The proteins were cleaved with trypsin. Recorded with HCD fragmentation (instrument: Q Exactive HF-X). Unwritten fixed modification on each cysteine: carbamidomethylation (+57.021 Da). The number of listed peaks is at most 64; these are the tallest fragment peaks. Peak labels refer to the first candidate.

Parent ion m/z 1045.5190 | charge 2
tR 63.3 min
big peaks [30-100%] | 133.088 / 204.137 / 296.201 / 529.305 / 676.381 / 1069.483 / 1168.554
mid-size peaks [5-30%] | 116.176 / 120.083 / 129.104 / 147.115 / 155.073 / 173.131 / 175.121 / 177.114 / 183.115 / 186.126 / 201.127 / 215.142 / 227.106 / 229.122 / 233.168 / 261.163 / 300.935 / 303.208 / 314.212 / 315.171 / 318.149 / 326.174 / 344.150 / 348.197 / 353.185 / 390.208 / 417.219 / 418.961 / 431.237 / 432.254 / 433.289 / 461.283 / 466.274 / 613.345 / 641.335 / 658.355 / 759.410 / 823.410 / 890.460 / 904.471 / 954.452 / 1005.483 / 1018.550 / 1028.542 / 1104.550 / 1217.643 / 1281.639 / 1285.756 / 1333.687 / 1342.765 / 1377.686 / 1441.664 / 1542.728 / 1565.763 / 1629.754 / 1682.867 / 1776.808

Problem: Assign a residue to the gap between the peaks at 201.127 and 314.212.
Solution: Spacing 113.085 -> leucine or isoleucine (L/I), residue mass 113.084.

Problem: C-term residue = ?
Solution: Lysine, K.

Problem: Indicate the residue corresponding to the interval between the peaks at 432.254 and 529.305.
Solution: Subtraction gives 97.051, which matches the residue mass of proline (P) (97.053).

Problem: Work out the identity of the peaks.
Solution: y1 (147.115); y2 (204.137); y3 (303.208); y4 (432.254); y5 (529.305); y6 (676.381); y7 (823.410); y8 (954.452); y9 (1069.483); y10 (1168.554); y11 (1281.639); y12 (1441.664); y13 (1542.728); y14 (1629.754); y15 (1776.808); b2 (201.127); b3 (314.212); b4 (461.283); y1-H2O (129.104); y2-H2O (186.126); y7-CH4SO (759.410); y8-CH4SO (890.460); y9-CH4SO (1005.483); y10-CH4SO (1104.550); y11-CH4SO (1217.643); y14-CH4SO (1565.763); b2-H2O (183.115); b3-H2O (296.201); b8-H2O (904.471); a2 (173.131); a4 (433.289); internal TI (215.142); internal PE (227.106); internal EV (229.122); internal IF-CO (233.168); internal IF (261.163); internal PEV (326.174); internal IFS (348.197); F immonium (120.083)

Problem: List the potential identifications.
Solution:
1. VTIFSTCLVDMM(+15.99)FPEVGK: fairly high

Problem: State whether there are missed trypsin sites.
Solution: No.